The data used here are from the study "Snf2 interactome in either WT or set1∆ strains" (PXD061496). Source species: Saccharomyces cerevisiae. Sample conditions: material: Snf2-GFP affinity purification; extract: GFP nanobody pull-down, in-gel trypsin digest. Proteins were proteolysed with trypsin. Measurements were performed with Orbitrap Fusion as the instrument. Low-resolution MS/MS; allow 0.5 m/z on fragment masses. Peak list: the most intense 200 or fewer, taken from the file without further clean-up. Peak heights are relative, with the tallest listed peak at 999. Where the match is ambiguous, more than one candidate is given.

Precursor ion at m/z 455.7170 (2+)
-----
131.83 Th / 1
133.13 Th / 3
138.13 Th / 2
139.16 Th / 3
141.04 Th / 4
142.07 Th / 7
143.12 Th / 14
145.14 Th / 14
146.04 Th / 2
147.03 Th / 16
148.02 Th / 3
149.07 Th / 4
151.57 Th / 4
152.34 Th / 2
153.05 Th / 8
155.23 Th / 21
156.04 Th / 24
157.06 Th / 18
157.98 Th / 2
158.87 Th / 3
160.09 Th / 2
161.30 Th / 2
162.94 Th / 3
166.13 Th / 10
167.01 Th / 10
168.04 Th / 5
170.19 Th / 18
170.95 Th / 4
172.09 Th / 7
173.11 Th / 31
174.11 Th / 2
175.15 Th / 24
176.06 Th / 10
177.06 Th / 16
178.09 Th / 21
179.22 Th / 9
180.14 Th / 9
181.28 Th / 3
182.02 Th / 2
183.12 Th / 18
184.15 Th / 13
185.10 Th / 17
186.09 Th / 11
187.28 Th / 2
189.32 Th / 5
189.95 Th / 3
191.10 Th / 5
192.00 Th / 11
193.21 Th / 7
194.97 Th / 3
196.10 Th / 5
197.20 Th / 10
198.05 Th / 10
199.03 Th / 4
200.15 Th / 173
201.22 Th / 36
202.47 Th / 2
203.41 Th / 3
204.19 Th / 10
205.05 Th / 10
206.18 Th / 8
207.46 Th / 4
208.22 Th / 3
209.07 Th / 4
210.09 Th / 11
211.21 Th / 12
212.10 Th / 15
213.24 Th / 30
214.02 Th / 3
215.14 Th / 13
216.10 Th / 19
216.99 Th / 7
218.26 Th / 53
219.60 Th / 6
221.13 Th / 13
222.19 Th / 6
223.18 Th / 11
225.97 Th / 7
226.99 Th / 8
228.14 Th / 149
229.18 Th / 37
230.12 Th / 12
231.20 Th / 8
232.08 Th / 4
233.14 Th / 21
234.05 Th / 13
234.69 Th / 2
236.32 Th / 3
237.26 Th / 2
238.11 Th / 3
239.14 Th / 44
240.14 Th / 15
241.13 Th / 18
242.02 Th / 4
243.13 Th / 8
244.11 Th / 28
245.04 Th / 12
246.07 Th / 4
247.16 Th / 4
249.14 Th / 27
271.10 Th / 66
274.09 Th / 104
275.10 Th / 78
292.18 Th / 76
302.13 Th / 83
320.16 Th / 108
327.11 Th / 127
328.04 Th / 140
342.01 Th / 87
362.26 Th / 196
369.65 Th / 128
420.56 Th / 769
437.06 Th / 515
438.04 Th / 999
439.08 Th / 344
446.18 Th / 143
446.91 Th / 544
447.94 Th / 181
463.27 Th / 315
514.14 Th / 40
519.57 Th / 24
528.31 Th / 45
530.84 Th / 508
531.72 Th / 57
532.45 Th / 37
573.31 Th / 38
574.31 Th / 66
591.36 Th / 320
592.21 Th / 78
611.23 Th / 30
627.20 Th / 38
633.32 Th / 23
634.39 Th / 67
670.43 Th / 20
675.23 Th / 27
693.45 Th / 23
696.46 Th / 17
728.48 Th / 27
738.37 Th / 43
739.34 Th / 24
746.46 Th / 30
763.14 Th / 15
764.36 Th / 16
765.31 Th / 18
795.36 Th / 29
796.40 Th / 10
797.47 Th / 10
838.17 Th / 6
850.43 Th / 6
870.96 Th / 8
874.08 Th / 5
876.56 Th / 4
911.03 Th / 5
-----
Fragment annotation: parent-H2O++ 446.91, y6 591.36, y5 463.27, y4 362.26, y2-H2O 200.15, y7++ 369.65, b3 320.16, b3-H2O 302.13, y6 isotope 592.21, a3 292.18, y6-NH3 574.31, y2 218.26, y7 738.37, y6-H2O 573.31, b2 173.11, b8-H2O 746.46, y8 795.36, b7-H2O 675.23, b2-NH3 156.04, y7 isotope 739.34, b7 693.45, y8 isotope 796.40
Candidates, best first:
1. N(deam)GFQTGSAK: firm, 99%
Mods: deamidation on N1; Calculated mass: 909.4192 Da; Precursor mass error: +0.3 ppm; Intensity explained: 30%; Bond coverage: 6 of 8; Species: Saccharomyces cerevisiae; Precursor neutral mass: 909.419 Da